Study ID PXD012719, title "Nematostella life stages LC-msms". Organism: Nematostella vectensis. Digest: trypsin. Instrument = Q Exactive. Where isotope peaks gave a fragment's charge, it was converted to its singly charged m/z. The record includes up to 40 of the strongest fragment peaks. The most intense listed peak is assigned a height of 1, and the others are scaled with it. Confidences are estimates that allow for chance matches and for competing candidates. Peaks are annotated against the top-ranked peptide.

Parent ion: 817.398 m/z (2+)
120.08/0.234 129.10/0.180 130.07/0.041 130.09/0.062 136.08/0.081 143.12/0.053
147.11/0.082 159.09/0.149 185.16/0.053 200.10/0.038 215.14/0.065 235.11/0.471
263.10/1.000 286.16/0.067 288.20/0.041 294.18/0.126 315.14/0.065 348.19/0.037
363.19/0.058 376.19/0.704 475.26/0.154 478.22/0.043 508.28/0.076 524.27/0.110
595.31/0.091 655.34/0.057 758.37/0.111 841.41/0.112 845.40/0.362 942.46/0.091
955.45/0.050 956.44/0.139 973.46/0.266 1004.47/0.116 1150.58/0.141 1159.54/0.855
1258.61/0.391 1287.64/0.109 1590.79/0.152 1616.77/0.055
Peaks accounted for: 263.10 -> b2, 1159.54 -> y9, 376.19 -> b3, 235.11 -> a2, 1258.61 -> y10, 845.40 -> y7, 973.46 -> y8, 120.08 -> F immonium, 129.10 -> y1-H2O, 475.26 -> b4, 159.09 -> W immonium, 956.44 -> y8-NH3, 294.18 -> y2, 758.37 -> y6, 524.27 -> y4, 595.31 -> y5, 147.11 -> y1, 136.08 -> Y immonium, 286.16 -> int VW, 315.14 -> int WQ, 130.09 -> y1-NH3, 955.45 -> y8-H2O, 348.19 -> a3
What it could be: {"DFIVWQSYATEFK": "99%"}
Mods: none | Formula: C79H108N16O22 | Cleavages seen: 10 of 12 | Protein match: Uncharacterized protein (NEMVEDRAFT_v1g247592, A7SV43) | Location: 114-126